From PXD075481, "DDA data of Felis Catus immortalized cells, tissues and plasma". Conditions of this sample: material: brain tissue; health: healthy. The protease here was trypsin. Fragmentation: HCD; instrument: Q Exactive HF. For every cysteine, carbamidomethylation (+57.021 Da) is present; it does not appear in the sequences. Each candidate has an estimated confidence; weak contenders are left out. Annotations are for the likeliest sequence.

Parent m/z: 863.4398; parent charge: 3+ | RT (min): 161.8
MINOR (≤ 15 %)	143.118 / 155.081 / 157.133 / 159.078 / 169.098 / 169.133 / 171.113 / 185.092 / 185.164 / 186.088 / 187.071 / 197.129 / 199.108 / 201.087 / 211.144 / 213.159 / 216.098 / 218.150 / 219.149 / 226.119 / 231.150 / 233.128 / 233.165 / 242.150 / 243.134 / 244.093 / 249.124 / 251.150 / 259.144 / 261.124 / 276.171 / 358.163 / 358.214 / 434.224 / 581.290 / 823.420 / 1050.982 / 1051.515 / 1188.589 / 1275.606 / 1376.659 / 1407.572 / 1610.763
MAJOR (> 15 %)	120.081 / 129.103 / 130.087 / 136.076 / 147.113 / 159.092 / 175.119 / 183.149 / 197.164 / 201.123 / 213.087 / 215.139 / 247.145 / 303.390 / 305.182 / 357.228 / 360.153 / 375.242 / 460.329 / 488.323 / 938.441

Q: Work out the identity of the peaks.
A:
147.113 y1
218.150 y2
305.182 y3
434.224 y4
581.290 y5
823.420 y7
938.441 y8
1188.589 y10
1275.606 y11
1376.659 y12
1610.763 y14
1050.982 y18^2+
276.171 b2
375.242 b3
488.323 b4
129.103 y1-H2O
130.087 y1-NH3
201.123 y2-NH3
259.144 b2-NH3
357.228 b3-H2O
358.214 b3-NH3
460.329 a4
358.163 int. IDE
360.153 int. PDF
120.081 immonium F

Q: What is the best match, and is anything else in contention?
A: KFVIPDFMSFTSHIDELFESAK (confidence 99%)

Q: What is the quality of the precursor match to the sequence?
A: The calculated m/z is 863.4296, so the error is +11.9 ppm.

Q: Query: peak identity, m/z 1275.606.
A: Peak m/z 1275.606 -> y11: the last 11 residues (SHIDELFESAK), charge 1+.